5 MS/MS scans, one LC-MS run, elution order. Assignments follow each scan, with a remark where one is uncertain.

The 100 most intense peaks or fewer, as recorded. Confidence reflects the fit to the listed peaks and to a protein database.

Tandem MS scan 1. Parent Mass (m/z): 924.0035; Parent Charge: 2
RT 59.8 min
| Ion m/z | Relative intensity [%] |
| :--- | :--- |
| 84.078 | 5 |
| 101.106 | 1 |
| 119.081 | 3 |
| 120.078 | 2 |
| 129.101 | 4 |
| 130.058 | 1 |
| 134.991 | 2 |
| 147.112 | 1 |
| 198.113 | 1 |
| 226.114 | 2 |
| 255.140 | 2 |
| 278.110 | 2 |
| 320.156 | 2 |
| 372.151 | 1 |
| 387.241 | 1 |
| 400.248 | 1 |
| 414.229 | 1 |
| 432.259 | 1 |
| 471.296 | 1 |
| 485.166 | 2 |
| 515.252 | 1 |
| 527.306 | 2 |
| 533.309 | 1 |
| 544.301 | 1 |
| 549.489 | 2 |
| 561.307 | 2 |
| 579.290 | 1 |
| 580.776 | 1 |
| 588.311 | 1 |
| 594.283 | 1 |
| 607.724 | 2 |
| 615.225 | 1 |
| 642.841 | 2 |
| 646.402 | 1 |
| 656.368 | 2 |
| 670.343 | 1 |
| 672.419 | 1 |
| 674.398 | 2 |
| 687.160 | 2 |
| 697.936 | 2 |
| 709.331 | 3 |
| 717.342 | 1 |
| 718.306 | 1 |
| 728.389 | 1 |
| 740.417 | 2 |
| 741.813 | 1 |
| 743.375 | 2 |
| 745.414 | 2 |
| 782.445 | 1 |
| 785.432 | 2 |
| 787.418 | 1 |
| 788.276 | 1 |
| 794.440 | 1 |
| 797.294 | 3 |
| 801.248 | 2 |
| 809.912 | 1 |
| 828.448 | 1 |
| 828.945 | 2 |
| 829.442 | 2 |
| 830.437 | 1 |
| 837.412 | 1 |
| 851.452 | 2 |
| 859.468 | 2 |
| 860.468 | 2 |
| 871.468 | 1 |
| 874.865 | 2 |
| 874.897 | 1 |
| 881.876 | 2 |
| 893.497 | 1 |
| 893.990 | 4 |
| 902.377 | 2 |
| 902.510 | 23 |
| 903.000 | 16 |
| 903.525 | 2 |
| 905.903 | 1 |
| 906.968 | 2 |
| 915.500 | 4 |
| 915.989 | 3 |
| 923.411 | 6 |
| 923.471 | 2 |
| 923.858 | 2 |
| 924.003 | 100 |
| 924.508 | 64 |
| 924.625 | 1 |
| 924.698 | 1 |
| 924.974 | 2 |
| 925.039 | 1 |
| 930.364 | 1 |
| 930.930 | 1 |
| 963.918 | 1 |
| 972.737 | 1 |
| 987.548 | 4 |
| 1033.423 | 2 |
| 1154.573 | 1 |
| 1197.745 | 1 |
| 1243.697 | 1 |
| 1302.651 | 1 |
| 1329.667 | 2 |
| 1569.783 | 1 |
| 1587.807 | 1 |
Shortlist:
1. KGDLFLADVNTQLKNK(carb) (prob. 85%)
2. anything else (prob. 15%)
Annotation: 432.259 -> y3, 987.548 -> y8, 414.229 -> b4, 561.307 -> b5, 674.398 -> b6, 745.414 -> b7, 1302.651 -> b12, 829.442 -> b15^2, 871.468 -> y7-NH3, 851.452 -> y15-NH3^2, 656.368 -> b6-H2O, 728.389 -> b7-NH3, 579.290 -> b11-NH3^2, 642.841 -> b12-H2O^2, 101.106 -> a1, 915.500 -> precursor-NH3^2, 120.078 -> imm F

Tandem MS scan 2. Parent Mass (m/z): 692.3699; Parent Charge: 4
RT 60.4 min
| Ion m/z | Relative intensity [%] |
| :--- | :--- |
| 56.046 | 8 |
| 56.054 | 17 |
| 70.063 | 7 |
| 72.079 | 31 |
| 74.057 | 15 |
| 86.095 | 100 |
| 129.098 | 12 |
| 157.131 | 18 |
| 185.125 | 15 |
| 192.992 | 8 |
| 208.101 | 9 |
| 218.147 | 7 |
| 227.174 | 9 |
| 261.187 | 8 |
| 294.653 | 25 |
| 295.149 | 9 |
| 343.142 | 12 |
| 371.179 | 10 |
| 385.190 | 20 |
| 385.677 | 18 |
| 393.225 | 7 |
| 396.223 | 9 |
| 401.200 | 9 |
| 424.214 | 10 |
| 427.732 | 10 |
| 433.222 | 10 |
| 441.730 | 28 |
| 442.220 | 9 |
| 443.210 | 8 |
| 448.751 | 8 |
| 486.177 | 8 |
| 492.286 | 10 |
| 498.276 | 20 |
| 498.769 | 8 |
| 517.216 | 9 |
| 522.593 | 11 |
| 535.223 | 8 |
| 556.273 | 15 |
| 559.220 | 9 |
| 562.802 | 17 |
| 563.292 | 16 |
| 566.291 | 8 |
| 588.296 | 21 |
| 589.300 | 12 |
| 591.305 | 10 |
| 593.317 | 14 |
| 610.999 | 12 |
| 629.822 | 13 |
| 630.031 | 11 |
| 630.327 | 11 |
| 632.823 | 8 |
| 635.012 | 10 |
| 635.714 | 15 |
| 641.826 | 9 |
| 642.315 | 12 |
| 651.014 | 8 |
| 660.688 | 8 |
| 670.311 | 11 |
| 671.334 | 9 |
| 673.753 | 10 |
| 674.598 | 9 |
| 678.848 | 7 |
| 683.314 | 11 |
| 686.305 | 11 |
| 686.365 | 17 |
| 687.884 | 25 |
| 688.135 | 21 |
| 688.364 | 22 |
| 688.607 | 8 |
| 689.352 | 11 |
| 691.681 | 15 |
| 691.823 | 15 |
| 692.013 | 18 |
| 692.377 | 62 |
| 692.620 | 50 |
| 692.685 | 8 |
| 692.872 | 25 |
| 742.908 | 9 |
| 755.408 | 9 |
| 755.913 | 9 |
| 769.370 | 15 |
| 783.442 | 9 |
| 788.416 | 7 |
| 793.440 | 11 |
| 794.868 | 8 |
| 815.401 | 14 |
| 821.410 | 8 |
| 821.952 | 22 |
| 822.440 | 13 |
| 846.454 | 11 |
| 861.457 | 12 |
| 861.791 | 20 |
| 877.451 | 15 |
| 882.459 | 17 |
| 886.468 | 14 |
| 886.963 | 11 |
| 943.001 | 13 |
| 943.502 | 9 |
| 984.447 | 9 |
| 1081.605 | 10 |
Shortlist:
1. ALND(-h2o)HHVLLEGTLLKPNMVTPGSEAK (prob. 85%)
2. anything else (prob. 15%)
Annotation: 218.147 -> y2, 588.296 -> y6, 294.653 -> y6^2, 689.352 -> y7, 788.416 -> y8, 629.822 -> y12^2, 686.365 -> y13^2, 742.908 -> y14^2, 793.440 -> y15^2, 821.952 -> y16^2, 886.468 -> y17^2, 943.001 -> y18^2, 861.457 -> y24^3, 185.125 -> b2, 670.311 -> b6, 769.370 -> b7, 385.190 -> b7^2, 882.459 -> b8, 441.730 -> b8^2, 498.276 -> b9^2, 562.802 -> b10^2, 591.305 -> b11^2, 641.826 -> b12^2, 671.334 -> y7-H2O, 877.451 -> y17-H2O^2, 433.222 -> b8-NH3^2, 632.823 -> b12-H2O^2, 157.131 -> a2, 227.174 -> internal LL, 343.142 -> internal PNM, 401.200 -> internal LEGT, 70.063 -> imm P, 72.079 -> imm V, 86.095 -> imm L/I, 589.300 -> y6 M+1, 630.327 -> y12^2 M+1, 861.791 -> y24^3 M+1, 886.963 -> y17^2 M+1, 943.502 -> y18^2 M+1

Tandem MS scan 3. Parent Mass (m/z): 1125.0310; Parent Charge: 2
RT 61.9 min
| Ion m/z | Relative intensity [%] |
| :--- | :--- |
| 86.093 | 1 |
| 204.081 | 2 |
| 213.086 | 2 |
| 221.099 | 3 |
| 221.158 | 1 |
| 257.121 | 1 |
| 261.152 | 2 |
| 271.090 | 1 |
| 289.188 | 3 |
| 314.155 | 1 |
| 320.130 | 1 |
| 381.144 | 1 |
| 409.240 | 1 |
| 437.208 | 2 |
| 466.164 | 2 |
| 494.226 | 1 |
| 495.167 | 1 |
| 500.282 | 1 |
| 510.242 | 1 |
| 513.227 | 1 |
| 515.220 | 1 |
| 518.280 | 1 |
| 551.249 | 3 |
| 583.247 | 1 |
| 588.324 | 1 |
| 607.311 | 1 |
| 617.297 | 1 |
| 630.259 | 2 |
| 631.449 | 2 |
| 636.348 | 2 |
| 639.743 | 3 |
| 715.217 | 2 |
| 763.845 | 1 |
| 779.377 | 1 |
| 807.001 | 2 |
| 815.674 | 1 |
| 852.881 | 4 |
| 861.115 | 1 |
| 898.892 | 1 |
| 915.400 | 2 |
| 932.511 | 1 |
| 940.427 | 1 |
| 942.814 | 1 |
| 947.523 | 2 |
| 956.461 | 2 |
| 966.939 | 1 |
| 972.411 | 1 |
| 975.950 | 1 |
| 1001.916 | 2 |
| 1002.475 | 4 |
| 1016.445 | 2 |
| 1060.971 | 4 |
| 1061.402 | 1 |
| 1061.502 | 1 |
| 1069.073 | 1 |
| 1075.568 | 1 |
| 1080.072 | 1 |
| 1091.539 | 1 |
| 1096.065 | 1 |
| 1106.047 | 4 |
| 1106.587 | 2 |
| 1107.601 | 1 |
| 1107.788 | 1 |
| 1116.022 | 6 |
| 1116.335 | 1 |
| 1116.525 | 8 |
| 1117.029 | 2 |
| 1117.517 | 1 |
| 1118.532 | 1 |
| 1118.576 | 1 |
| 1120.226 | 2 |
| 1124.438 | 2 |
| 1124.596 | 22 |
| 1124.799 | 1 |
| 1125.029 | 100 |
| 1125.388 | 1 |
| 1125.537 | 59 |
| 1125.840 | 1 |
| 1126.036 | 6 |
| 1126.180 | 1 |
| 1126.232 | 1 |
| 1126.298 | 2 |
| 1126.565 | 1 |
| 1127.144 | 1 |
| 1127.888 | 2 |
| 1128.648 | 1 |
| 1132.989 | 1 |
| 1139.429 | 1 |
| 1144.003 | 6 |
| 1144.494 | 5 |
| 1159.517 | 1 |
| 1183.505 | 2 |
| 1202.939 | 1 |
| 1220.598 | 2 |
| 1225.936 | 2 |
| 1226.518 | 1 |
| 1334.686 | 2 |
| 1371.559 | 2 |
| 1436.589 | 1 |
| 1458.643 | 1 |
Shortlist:
1. LGEHNIDVLEGNEQFINAAK and a calcium ion in place of two protons (+37.947 Da), position not fixed by the fragments (prob. 40%)
2. anything else (prob. 60%)
Annotation: 289.188 -> y3, 1091.539 -> y10, 1220.598 -> y11, 437.208 -> b4, 551.249 -> b5, 1458.643 -> b13, 1016.445 -> b18^2, 966.939 -> y17-NH3^2, 915.400 -> b16-NH3^2, 972.411 -> b17-NH3^2, 1116.022 -> precursor-H2O^2, 1125.029 -> precursor^2, 86.093 -> imm L/I, 1116.525 -> precursor-H2O^2 M+1, 1117.029 -> precursor-H2O^2 M+2, 1125.537 -> precursor^2 M+1, 1126.036 -> precursor^2 M+2

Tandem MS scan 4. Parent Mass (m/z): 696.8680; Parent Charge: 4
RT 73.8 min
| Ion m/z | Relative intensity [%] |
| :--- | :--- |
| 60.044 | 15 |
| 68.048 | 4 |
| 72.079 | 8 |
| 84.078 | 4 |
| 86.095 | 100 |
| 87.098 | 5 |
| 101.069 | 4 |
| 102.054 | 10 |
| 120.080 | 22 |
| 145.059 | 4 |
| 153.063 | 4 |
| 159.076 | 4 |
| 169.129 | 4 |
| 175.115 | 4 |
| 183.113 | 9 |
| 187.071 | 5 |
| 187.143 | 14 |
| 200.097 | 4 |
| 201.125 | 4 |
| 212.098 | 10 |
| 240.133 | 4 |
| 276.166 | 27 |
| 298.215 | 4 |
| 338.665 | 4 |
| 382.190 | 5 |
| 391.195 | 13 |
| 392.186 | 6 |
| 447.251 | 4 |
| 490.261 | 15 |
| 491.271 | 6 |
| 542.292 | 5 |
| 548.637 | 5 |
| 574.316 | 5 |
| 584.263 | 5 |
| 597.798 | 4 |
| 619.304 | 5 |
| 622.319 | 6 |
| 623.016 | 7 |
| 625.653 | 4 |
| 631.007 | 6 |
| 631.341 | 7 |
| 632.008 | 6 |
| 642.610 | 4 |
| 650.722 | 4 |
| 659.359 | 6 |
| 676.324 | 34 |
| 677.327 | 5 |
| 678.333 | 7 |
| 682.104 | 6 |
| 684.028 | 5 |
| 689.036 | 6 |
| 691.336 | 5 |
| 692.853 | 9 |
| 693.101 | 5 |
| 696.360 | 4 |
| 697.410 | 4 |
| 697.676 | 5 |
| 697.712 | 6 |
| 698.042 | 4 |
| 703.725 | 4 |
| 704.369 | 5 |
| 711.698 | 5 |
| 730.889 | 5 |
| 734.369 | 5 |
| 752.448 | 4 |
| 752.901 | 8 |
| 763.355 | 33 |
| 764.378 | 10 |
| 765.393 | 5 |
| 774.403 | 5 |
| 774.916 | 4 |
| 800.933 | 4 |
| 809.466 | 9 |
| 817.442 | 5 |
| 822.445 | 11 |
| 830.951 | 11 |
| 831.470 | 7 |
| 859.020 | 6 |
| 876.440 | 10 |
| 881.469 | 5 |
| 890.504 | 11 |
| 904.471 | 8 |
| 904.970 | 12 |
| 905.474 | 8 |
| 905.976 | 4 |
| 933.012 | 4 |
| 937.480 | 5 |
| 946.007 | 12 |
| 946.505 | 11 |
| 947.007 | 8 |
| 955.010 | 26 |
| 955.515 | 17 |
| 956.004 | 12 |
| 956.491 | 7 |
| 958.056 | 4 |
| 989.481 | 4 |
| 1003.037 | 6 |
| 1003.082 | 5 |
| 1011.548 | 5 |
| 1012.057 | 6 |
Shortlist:
1. ASALIQHEWRPK(carb)SLFTISGEVDTR (prob. 70%)
2. anything else (prob. 30%)
Annotation: 175.115 -> y1, 276.166 -> y2, 391.195 -> y3, 490.261 -> y4, 619.304 -> y5, 676.324 -> y6, 338.665 -> y6^2, 763.355 -> y7, 876.440 -> y8, 734.369 -> y18^3, 159.076 -> b2, 730.889 -> b12^2, 774.403 -> b13^2, 830.951 -> b14^2, 904.471 -> b15^2, 955.010 -> b16^2, 1011.548 -> b17^2, 212.098 -> b3-H2O, 704.369 -> b7-NH3, 765.393 -> b13-H2O^2, 822.445 -> b14-NH3^2, 946.007 -> b16-H2O^2, 1003.037 -> b17-NH3^2, 145.059 -> internal SG, 187.071 -> internal GE, 60.044 -> imm S, 72.079 -> imm V, 86.095 -> imm L/I, 101.069 -> imm Q, 102.054 -> imm E, 120.080 -> imm F, 87.098 -> imm L/I M+1, 677.327 -> y6 M+1, 904.970 -> b15^2 M+1, 905.474 -> b15^2 M+2, 905.976 -> b15^2 M+3, 946.505 -> b16-H2O^2 M+1, 947.007 -> b16-H2O^2 M+2, 955.515 -> b16^2 M+1, 1012.057 -> b17^2 M+1

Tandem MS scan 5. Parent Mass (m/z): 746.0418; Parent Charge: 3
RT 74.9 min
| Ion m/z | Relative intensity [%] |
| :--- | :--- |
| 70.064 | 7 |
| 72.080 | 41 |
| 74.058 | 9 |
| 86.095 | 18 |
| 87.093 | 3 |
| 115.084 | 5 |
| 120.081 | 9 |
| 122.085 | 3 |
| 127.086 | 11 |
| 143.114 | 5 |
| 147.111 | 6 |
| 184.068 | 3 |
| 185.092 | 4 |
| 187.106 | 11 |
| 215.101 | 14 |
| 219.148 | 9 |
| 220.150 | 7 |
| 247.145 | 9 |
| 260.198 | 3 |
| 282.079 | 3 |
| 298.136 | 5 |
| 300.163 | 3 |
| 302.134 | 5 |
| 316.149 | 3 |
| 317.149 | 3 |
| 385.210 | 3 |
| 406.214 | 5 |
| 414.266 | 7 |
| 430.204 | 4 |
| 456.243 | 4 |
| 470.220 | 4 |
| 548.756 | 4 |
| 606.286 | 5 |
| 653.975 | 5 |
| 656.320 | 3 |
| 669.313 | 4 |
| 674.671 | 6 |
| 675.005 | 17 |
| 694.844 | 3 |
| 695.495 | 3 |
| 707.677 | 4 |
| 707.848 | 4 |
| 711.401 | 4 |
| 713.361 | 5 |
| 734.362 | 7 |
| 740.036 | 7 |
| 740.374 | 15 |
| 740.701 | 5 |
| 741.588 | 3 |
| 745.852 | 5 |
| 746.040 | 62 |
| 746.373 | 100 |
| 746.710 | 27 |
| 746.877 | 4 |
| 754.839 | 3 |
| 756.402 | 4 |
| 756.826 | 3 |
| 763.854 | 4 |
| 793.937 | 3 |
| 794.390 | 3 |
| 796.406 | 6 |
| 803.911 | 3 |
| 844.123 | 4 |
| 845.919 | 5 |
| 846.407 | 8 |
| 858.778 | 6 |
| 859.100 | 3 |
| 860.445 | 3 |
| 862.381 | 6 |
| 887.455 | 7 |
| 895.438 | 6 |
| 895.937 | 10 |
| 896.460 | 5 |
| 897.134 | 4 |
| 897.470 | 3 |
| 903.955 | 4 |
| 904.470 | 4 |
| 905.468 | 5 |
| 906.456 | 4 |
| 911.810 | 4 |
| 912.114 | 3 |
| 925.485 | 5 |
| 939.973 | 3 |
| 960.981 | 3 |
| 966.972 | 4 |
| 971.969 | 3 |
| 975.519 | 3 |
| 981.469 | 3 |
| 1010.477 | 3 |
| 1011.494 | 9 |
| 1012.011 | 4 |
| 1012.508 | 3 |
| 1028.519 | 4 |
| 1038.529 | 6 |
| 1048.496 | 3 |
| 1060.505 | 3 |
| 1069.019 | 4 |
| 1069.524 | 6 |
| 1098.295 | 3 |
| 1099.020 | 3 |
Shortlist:
1. VDTNSNLLTTITVDEPAPGLK with a potassium ion in place of a proton (+37.956 Da); the site is not settled (prob. 40%)
2. anything else (prob. 60%)
Annotation: 147.111 -> y1, 74.058 -> y1^2, 260.198 -> y2, 414.266 -> y4, 711.401 -> y7, 860.445 -> y16^2, 903.955 -> y17^2, 960.981 -> y18^2, 1011.494 -> y19^2, 674.671 -> y19^3, 1069.019 -> y20^2, 215.101 -> b2, 316.149 -> b3, 895.438 -> y17-NH3^2, 1060.505 -> y20-NH3^2, 298.136 -> b3-H2O, 187.106 -> a2, 740.036 -> precursor-H2O^3, 746.040 -> precursor^3, 70.064 -> imm P, 72.080 -> imm V, 86.095 -> imm L/I, 740.374 -> precursor-H2O^3 M+1, 746.373 -> precursor^3 M+1, 746.710 -> precursor^3 M+2, 895.937 -> y17-NH3^2 M+1, 1069.524 -> y20^2 M+1

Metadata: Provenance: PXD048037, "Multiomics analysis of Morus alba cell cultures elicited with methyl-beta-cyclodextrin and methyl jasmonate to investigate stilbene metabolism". Sample organism: Morus alba. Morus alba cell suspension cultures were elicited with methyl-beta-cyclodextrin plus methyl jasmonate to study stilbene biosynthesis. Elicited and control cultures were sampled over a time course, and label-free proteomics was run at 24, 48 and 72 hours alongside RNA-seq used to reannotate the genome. Sample details: material: suspension culture cells; extract: total protein, phenol extraction, tryptic digest. The proteins underwent trypsin digestion. Spectra were acquired by CID fragmentation; the instrument was 6550 iFunnel Q-TOF LC/MS.